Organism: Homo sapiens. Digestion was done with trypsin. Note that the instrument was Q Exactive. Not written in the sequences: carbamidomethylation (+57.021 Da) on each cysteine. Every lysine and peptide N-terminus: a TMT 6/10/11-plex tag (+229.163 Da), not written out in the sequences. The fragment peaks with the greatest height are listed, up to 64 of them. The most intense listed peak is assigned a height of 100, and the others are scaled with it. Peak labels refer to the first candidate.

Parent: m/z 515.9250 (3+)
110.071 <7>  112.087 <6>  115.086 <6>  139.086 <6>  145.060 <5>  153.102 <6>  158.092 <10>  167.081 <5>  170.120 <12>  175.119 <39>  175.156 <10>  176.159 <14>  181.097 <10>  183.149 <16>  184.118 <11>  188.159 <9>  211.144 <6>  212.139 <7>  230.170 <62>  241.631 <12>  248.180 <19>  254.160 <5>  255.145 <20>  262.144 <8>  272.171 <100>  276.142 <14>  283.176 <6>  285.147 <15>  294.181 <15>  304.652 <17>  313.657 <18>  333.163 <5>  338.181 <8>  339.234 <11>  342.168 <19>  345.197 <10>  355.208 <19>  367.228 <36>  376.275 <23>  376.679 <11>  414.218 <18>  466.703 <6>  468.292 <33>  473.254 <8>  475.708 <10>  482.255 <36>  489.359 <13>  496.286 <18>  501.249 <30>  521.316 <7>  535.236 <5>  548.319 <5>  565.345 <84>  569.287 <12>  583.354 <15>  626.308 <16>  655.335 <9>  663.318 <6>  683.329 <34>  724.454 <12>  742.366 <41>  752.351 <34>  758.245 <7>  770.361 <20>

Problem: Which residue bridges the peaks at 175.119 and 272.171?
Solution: The difference is 97.052, which corresponds to proline (P), residue mass 97.053.

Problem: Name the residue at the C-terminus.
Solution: Arginine, R.

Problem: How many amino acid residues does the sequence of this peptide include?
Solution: 12 residues.

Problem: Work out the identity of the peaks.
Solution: y2 at 272.171, y5-H3PO4 at 565.345, tag ion at 230.170, a6 at 742.366, y1 at 175.119, b1 at 367.228, b2 at 482.255, b6-H2O at 752.351, b5 at 683.329, y4-H3PO4 at 468.292, b6 at 770.361, y2-NH3 at 255.145, b5 2+ at 342.168, y3-H3PO4 at 355.208, b4 2+ at 313.657, b4-H2O 2+ at 304.652, b4 at 626.308, LP-CO internal at 183.149, b3 2+ at 285.147, b3-H2O 2+ at 276.142, b2 2+ at 241.631, b3 at 569.287, a1 at 339.234, b6-H2O 2+ at 376.679, b1 2+ at 184.118, y1-NH3 at 158.092, a5 at 655.335, immonium H at 110.071, y5 at 663.318, y5-H3PO4 2+ at 283.176, immonium R-NH3 at 112.087, LP internal at 211.144, y2-H2O at 254.160, b5-H2O 2+ at 333.163, SG internal at 145.060

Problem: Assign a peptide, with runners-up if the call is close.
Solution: HDSGGSLPLT(ph)PR [high]